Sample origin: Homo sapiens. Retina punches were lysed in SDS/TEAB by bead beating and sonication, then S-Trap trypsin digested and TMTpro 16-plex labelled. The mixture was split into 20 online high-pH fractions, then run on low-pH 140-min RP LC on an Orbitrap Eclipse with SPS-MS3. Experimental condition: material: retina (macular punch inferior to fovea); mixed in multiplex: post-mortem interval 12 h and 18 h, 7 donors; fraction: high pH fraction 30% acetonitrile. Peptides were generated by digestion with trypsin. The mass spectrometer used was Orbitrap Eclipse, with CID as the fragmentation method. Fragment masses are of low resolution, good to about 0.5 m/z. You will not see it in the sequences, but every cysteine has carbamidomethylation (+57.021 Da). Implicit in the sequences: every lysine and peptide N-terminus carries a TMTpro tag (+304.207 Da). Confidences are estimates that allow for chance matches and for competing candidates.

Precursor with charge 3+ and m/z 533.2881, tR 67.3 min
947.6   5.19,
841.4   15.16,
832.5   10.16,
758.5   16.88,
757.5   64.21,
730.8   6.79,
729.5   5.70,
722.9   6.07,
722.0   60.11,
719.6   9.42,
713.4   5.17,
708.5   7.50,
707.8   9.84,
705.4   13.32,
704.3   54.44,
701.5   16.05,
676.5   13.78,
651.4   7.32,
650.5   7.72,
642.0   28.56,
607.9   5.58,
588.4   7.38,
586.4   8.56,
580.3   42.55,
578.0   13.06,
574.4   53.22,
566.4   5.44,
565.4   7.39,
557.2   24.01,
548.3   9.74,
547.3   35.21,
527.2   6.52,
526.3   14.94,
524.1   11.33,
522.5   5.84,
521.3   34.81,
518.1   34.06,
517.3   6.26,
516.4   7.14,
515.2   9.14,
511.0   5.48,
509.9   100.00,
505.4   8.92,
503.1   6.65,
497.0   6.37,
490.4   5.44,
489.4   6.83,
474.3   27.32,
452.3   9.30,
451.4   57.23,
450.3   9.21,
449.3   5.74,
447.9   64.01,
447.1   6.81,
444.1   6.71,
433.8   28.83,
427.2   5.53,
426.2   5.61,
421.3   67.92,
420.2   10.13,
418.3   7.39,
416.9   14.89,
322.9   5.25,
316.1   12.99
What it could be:
- LEPLHFLQCH | high
PTMs: only the fixed ones | Elemental formula: C67[13C]7H113N17[15N]2O18S | Theoretical neutral mass: 1596.8407 Da | Mass error: +1.1 ppm | Bond coverage: 8 of 9 | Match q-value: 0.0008 | Species: Homo sapiens | Precursor neutral mass: 1596.842 Da | Peptide ends: one end was not made by the enzyme | Stretches of unproven order: P3-L4
Fragment assignments: {"316.1": "y2", "444.1": "y3", "557.2": "y4", "704.3": "y5", "841.4": "y6", "421.3": "y6++", "526.3": "y8++", "418.3": "b1", "547.3": "b2", "757.5": "b4", "447.9": "b5++", "521.3": "b6++", "578.0": "b7++", "642.0": "b8++", "722.0": "b9++", "426.2": "y3-H2O", "729.5": "a4", "548.3": "b2 isotope", "705.4": "y5 isotope", "758.5": "b4 isotope"}